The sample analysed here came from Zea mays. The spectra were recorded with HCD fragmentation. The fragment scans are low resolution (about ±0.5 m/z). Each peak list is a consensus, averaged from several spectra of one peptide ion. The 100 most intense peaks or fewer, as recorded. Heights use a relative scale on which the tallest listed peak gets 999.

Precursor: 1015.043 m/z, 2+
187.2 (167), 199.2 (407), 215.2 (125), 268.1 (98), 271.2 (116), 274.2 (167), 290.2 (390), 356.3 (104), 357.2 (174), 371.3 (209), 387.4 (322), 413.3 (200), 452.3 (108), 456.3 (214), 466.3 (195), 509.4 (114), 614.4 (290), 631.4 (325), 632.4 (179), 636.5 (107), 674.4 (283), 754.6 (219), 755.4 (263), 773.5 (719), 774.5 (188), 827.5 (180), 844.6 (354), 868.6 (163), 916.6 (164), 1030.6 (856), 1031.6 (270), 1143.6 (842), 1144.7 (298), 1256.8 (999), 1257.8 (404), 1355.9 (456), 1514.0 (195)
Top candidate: LLC(cam)ESAVLLDAAAAQLWGK
Confidence: 0.99
Calculated mass: 2028.0714 Da
Explained intensity: 73%
Bonds covered: 8 of 18
Annotated peaks:
ion	m/z
y(12)+	1256.8
y(10)+	1030.6
y(11)+	1143.6
y(7)+ or b(7)+	773.5
y(13)+	1355.9
a(2)+	199.2
y(12)+ isotope	1257.8
y(8)+	844.6
y(5)+	631.4
b(3)+	387.4
y(11)+ isotope	1144.7
y(5)-NH3+	614.4
b(6)+	674.4
y(10)+ isotope	1031.6
b(7)-H2O+	755.4
y(15)+	1514.0
y(8)-NH3+	827.5
y(5)+ isotope	632.4
y(2)-NH3+	187.2
b(8)-H2O+	868.6